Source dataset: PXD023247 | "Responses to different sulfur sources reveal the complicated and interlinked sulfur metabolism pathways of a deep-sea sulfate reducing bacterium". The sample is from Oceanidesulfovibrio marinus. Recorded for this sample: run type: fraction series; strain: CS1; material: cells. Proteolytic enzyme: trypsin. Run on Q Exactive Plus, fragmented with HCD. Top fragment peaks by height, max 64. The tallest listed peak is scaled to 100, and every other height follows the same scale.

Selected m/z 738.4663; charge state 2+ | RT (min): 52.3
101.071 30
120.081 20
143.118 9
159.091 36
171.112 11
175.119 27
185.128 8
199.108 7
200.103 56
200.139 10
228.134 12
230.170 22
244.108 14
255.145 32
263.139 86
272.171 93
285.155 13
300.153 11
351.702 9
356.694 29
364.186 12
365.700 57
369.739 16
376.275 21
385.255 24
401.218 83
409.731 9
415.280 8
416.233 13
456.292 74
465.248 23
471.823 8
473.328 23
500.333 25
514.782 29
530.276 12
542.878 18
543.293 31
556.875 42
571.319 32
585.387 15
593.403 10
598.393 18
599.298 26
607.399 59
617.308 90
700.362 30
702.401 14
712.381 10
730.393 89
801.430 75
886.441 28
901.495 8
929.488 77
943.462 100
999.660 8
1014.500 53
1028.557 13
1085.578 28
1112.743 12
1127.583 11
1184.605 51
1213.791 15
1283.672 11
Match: (tmt)-K(tmt)EILGLTPF 0.95
Modifications: a TMT 6/10/11-plex tag on the N-terminus and a TMT 6/10/11-plex tag on K1; Formula: C65[13C]8H120N12[15N]2O17; Error: +1.0 ppm; Matched intensity: 17%; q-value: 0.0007; Measured neutral mass: 1474.918 Da; Cleavage: one end was not made by the enzyme; Order not fixed by the main ion series: K1-L4, P8-F9
Matched peaks: 120.08 = imm(F) | 230.17 = cleaved tag | 263.14 = y2 | 364.19 = y3 | 471.82 = b4²⁺ | 500.33 = b5²⁺ | 556.88 = b6²⁺ | 598.39 = b7-H2O²⁺ | 607.40 = b7²⁺ | 999.66 = b5 | 1112.74 = b6 | 1213.79 = b7